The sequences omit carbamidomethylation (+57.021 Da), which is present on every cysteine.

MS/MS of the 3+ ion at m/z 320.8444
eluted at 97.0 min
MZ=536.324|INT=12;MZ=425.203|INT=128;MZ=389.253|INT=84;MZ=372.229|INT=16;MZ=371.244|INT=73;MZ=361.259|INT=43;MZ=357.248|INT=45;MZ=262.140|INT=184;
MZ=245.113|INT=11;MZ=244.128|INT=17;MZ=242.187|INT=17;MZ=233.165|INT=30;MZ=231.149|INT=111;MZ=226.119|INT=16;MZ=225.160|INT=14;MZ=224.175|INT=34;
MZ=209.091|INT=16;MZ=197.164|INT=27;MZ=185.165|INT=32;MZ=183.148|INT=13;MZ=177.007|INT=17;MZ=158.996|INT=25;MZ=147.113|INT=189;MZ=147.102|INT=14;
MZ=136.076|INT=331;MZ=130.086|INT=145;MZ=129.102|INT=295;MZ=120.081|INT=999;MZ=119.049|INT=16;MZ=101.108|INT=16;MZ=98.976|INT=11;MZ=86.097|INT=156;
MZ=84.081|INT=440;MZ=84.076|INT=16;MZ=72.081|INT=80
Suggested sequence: KLFFYDK
Confidence: near certain
Not ruled out: nothing close
Modified residues: none
Chemical formula: C49H69N9O11
Calculated monoisotopic mass: 959.5117 Da
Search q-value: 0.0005
Protein match: Replicative DNA helicase DnaB (dnaB, O25916)
Location: 279-285
Precursor neutral mass: 959.511 Da
Stretches of unproven order: K1-L2
Labelled peaks: Imm-K-NH3 at 84.081; Imm-L/I at 86.097; a1 at 101.108; Imm-F at 120.081; y1-H2O at 129.102; y1-NH3 at 130.086; Imm-Y at 136.076; y1 at 147.113; b2-H2O at 224.175; b2-NH3 at 225.160; b2 at 242.187; y2-H2O at 244.128; y2-NH3 at 245.113; y2 at 262.140; a3 at 361.259; b3-H2O at 371.244; b3-NH3 at 372.229; b3 at 389.253; y3 at 425.203; b4 at 536.324

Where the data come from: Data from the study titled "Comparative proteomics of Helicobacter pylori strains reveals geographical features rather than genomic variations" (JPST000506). The digest was prepared with trypsin.